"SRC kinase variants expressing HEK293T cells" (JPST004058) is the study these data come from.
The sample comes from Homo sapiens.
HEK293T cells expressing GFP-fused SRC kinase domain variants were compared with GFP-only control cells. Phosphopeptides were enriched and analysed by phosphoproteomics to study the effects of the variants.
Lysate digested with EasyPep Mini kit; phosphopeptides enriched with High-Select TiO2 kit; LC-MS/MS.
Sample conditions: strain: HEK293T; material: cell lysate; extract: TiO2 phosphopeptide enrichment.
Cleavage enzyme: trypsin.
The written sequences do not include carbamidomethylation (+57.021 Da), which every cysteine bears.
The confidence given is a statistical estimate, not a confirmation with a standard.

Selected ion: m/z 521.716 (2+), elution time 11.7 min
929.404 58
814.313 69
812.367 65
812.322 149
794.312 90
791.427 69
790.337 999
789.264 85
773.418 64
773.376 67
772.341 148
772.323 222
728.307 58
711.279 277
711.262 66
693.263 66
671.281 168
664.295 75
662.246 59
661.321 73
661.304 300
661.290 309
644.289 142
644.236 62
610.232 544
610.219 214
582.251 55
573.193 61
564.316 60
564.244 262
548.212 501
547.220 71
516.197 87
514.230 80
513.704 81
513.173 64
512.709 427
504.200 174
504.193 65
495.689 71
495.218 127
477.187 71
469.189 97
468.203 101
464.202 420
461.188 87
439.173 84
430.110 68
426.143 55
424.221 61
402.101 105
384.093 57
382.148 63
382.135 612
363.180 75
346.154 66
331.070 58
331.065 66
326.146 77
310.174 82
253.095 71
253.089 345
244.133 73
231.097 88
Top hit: DHEISY(+79.97)AK
Probability: 99%
Intensity explained: 43%; Bond coverage: 5 of 7; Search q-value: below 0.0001; Protein match: E3 ubiquitin-protein ligase UBR4 (UBR4, Q5T4S7); Residues: 1701-1708; Species: Homo sapiens; Precursor neutral mass: 1041.417 Da
Identified fragments: 253.095 -> b2; 331.070 -> int SY(+79.97); 382.135 -> b3; 464.202 -> y7^2; 495.218 -> b4; 512.709 -> precursor-18^2; 548.212 -> y4; 564.244 -> b5-18; 573.193 -> int EISY(+79.97); 582.251 -> b5; 661.290 -> y5; 772.323 -> y6-18; 790.337 -> y6